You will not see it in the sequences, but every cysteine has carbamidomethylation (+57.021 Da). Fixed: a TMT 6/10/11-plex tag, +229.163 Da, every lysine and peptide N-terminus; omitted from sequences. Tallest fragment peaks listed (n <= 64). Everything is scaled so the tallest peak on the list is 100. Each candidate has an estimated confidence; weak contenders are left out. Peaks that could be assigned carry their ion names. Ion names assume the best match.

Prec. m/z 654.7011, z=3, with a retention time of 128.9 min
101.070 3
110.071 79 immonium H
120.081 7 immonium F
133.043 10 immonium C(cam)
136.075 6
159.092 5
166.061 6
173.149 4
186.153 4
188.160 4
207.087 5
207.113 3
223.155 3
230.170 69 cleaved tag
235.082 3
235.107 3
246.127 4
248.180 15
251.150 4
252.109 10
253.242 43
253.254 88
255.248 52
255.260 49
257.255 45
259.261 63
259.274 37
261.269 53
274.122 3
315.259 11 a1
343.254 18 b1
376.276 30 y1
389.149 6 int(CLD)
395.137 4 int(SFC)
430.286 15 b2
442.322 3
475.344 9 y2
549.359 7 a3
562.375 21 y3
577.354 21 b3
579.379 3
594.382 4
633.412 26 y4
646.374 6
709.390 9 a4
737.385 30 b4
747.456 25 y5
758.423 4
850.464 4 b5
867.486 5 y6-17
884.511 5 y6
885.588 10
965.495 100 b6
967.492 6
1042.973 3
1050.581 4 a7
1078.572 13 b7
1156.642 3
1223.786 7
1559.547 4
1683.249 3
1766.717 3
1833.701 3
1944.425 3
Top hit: ISFCLDIHNASVK
Match probability: 99%
Mods: only the fixed ones; Elemental formula: C82[13C]8H146N20[15N]2O24S; Monoisotopic mass: 1961.0810 Da; Precursor mass error: +0.2 ppm; Backbone bonds with an ion: 12 of 12; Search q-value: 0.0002

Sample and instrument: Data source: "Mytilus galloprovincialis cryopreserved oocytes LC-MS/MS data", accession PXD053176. The sample analysed here came from Mytilus galloprovincialis. Experimental condition: material: oocytes; multiplexed conditions: seawater control, DMSO 1.5 M, ethylene glycol 1.5 M, each cryoprotectant with flash freezing or monitored slow freezing; fraction: 7. Proteins were digested with trypsin. What were the spectra measured on? LTQ Orbitrap Elite.